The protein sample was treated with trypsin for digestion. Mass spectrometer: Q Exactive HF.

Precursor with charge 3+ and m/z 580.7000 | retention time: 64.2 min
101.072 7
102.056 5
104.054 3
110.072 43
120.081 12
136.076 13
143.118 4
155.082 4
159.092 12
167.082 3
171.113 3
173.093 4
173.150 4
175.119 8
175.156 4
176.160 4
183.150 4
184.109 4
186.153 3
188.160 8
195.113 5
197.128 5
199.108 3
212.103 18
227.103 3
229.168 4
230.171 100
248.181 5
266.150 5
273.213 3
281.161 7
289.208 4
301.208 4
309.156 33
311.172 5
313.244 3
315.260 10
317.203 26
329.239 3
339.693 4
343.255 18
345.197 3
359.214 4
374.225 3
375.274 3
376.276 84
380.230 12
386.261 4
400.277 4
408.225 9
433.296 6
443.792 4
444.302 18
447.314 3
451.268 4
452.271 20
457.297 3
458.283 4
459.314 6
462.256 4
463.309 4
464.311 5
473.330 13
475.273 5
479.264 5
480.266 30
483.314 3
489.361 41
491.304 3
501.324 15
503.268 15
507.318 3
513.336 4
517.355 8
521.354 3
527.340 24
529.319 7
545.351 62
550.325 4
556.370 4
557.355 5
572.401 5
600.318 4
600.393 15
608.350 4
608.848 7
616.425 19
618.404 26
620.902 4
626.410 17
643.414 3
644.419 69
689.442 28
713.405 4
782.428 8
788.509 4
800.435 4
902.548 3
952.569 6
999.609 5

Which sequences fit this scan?
(tmt)-LTTVPPNVAELK(tmt), fairly high

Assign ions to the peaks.
whole tag 230.171; y1 376.276; b4 644.419; b3 545.351; y2 489.361; PPN internal 309.156; y4 689.442; y3 618.404; b3-H2O 527.340; a4 616.425; b1 343.255; b2 444.302; b4-H2O 626.410; y3-H2O 600.393; a1 315.260; VPPN internal 408.225; a3 517.355; b7 952.569; immonium E 102.056; PPNVA internal 479.264; y7 999.609; PNV internal 311.172; y5 788.509; y6 902.548; y7-H2O^2 491.304